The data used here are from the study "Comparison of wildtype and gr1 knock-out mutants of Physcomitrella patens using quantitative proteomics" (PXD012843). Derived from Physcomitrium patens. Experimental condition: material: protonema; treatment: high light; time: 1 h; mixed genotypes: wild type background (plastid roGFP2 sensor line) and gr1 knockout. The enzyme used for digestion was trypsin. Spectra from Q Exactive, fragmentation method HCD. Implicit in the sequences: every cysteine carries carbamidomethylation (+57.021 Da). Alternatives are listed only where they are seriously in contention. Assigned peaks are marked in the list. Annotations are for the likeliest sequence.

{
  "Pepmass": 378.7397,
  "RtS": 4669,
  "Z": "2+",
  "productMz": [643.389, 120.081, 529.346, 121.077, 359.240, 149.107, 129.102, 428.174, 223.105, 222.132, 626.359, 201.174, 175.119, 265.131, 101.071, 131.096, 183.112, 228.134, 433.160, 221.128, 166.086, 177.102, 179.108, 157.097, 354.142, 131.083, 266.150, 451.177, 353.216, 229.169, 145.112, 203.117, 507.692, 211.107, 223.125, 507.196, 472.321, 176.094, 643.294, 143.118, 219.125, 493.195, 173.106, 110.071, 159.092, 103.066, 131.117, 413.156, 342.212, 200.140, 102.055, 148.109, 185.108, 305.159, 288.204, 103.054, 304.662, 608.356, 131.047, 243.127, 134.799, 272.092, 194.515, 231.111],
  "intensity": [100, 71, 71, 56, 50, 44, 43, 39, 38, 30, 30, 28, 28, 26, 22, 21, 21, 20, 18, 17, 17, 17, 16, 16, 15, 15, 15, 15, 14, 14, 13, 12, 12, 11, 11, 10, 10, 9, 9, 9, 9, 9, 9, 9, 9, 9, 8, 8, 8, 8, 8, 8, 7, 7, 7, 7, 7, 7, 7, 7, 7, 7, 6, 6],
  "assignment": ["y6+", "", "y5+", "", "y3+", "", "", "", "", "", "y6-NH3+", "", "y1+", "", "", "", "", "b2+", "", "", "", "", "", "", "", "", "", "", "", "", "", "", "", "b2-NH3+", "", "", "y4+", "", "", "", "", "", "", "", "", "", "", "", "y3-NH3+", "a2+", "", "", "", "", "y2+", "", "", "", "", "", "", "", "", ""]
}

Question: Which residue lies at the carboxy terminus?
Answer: It is arginine (R).

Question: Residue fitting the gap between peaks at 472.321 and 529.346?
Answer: The gap is 57.025, which matches glycine (G), residue mass 57.021.

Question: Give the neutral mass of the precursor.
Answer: From (m/z − 1.00728) × 2 we get 755.465 Da.

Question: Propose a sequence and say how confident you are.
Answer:
  INGIALR [98%]

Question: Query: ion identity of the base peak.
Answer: The identity of the m/z 643.389 peak is y6+: the last 6 residues (NGIALR), charge 1+.

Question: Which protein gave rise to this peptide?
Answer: Glyceraldehyde-3-phosphate dehydrogenase (LOC112277549, A0A7I4D6D0), residues 327 to 333 (shared; other genes: 8).

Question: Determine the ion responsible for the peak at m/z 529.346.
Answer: The signal at m/z 529.346 corresponds to y5+, namely the last 5 residues (GIALR), charge 1+.

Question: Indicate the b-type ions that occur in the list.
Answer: b2.